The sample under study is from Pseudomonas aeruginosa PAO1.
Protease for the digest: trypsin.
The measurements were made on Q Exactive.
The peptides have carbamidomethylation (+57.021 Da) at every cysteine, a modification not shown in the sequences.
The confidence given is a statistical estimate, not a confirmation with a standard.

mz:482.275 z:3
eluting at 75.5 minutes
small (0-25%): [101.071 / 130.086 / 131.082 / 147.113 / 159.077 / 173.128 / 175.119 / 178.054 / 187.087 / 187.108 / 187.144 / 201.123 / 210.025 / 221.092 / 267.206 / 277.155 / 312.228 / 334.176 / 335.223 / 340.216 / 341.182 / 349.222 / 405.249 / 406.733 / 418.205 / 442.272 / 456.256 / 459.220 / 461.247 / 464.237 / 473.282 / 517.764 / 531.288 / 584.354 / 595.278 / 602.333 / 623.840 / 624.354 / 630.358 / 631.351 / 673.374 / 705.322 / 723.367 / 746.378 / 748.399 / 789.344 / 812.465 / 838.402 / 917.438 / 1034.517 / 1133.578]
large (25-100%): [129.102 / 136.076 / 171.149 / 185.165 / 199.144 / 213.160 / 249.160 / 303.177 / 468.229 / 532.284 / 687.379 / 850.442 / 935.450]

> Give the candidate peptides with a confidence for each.
VVLVVPDKMSTEK
Confidence: 99%
Runners-up: none

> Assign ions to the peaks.
y1 +K (147.113), y4 +STE (464.237), y5 +M (595.278), y6 +K (723.367), y7 +D (838.402), y8 +P (935.450), y8²⁺ (468.229), y9 +V (1034.517), y9²⁺ (517.764), y10 +V (1133.578), y11²⁺ +L (623.840), y12²⁺ +V (673.374), b2 +VV (199.144), b3 +L (312.228), y1-H2O (129.102), y1-NH3 (130.086), y8-H2O (917.438), y8-H2O²⁺ (459.220), a2 (171.149), internal PDK (341.182)

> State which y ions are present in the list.
y1, y4, y5, y6, y7, y8, y9, y10, y11 and y12.